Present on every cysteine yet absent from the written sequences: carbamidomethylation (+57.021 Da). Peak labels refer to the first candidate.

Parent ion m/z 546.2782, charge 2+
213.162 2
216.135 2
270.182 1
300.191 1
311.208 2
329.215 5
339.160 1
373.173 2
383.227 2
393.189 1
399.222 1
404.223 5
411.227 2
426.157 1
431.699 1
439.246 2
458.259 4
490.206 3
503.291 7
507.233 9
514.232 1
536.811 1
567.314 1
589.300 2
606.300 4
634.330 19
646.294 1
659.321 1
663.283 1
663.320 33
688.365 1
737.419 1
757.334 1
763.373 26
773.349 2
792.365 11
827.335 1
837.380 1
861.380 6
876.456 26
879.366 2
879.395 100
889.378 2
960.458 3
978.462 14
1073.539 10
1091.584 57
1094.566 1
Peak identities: 393.189 [y3 +SMR], 507.233 [y4 +N], 606.300 [y5 +V], 663.320 [y6 +G], 792.365 [y7 +E], 879.395 [y8 +S], 978.462 [y9 +V], 213.162 [b2 +IV], 300.191 [b3 +S], 490.206 [y4-NH3], 646.294 [y6-NH3], 861.380 [y8-H2O], 960.458 [y9-H2O], 411.227 [b4-H2O], 567.314 [b6-H2O], 373.173 [internal-VSEG]
Candidate: IVSEGVNSMR (firm, 99%)
PTMs: none
Molecular formula: C44H78N14O16S
Calculated monoisotopic mass: 1090.5441 Da
Bond coverage: 7 of 9
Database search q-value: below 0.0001
From protein: FeS assembly ATPase SufC (Amuc_0487, B2UNV5)
Protein positions: 182-191
Species: Akkermansia muciniphila
Residues whose order the peaks leave open: S8-R10
Looks chimeric with: SKLEMVAASR (2+, m/z 546.30): 216.135 [b2], 329.215 [b3], 404.223 [y4], 458.259 [b4], 503.291 [y5], 589.300 [b5], 634.330 [y6], 688.365 [b6], 763.373 [y7], 876.456 [y8]

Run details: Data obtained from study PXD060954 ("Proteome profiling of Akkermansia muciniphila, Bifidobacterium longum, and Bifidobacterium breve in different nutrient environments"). Species sampled: Akkermansia muciniphila ATCC BAA-835. The sample: strain: ATCC BAA-835; treatment: monoculture; medium: BHI base medium; material: cell pellet; time: 24 h. Digestion of the proteins employed trypsin. The peptides were measured on timsTOF Pro.